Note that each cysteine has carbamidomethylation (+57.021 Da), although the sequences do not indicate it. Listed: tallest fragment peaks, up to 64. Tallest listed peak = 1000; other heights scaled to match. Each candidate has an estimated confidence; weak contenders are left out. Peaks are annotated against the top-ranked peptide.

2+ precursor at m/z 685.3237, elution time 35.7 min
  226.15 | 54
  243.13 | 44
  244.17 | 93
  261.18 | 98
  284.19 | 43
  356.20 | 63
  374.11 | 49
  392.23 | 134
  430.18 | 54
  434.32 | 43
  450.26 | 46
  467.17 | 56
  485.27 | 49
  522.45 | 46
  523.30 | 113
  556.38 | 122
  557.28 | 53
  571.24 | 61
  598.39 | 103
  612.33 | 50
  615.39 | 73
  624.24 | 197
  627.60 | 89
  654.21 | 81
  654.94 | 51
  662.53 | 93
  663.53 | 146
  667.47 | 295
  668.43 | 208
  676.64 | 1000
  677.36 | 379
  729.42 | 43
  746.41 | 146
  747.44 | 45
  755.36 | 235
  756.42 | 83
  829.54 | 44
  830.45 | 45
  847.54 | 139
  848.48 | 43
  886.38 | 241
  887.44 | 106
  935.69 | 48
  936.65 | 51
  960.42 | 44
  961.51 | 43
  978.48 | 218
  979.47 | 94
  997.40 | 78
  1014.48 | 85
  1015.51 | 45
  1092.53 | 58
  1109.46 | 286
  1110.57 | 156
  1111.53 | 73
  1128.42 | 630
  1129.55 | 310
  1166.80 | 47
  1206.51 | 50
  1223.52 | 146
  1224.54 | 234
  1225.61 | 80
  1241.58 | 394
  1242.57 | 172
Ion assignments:
ion	m/z
y2-H2O	243.13
y2-NH3	244.17
y2	261.18
b3	356.20
y3-H2O	374.11
y3	392.23
b4-NH3	467.17
y4	523.30
b5-NH3	598.39
b5	615.39
y5	624.24
parent-H2O^2+	676.64
b6-NH3	729.42
b6	746.41
b6 M+1	747.44
y6	755.36
y6 M+1	756.42
b7-H2O	829.54
b7-NH3	830.45
b7	847.54
b7 M+1	848.48
y7	886.38
y7 M+1	887.44
b8-H2O	960.42
b8	978.48
b8 M+1	979.47
y8-NH3	997.40
y8	1014.48
y8 M+1	1015.51
b9-NH3	1092.53
b9	1109.46
b9 M+1	1110.57
y9	1128.42
y9 M+1	1129.55
b10-NH3	1206.51
b10	1223.52
y10-NH3	1224.54
y10-NH3 M+1	1225.61
y10	1241.58
y10 M+1	1242.57
Best candidate: KINQMMTMMNK
Probability: 99%
Theoretical neutral mass: 1368.6386 Da | Precursor error: -4.2 ppm | Intensity explained: 74% | Backbone bonds with an ion: 10 of 10 | Protein match: UPF0154 protein SAV1343 (SAV1343, P67290) | Protein positions: 59-69 | Protein's organism: Staphylococcus aureus | Residues the ladder does not order: none

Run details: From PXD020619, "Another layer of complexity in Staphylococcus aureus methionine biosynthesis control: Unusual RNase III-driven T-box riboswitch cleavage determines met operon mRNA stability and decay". Taxon: Staphylococcus aureus subsp. aureus str. Newman. Experimental condition: strain: Newman; material: cells; medium: chemically defined medium without methionine; treatment: methionine addition after methionine deprivation; dose: 10 mM methionine; time: 240 min after methionine addition; method: Orbitrap Elite, label-free. The digest was prepared with trypsin. Which fragmentation method? CID. Fragment m/z values are accurate only to about 0.5.